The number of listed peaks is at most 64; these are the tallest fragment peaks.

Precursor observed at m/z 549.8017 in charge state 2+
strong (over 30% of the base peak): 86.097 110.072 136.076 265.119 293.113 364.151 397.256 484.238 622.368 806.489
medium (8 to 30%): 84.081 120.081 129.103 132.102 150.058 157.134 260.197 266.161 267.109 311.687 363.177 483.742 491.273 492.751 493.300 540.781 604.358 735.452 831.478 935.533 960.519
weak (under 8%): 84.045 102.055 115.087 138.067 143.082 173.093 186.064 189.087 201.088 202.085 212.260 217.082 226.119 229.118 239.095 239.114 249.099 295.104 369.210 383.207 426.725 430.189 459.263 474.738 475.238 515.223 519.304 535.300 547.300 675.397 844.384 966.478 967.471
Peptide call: YEALPQHKL
Posterior probability: 99%
Could also be: none found
Formula: C51H79N13O14
Precursor error: +1.7 ppm
Backbone bonds with an ion: 7 of 8
Organism: Homo sapiens
Observed mass: 1097.589 Da
Residues the ladder does not order: P5-Q6
Identified fragments:
132.102,y1 +L
260.197,y2 +K
397.256,y3 +H
622.368,y5 +PQ
311.687,y5++
735.452,y6 +L
806.489,y7 +A
935.533,y8 +E
293.113,b2 +YE
364.151,b3 +A
459.263,y8-H2O++
265.119,a2
173.093,internal EA-CO
201.088,internal EA
226.119,internal PQ
266.161,internal HK
363.177,internal PQH
491.273,internal PQHK
84.045,immonium E-H2O
84.081,immonium K-NH3
86.097,immonium L/I
102.055,immonium E
110.072,immonium H
136.076,immonium Y

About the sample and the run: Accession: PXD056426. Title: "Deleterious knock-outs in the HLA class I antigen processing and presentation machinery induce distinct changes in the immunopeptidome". The biological source of the sample is Homo sapiens. Sample conditions: strain: HAP1; material: cultured cells; extract: HLA class I immunopeptides (W6/32 immunoprecipitation). The spectra come from peptides that were not subjected to protease digestion. Instrument: Q Exactive HF, HCD.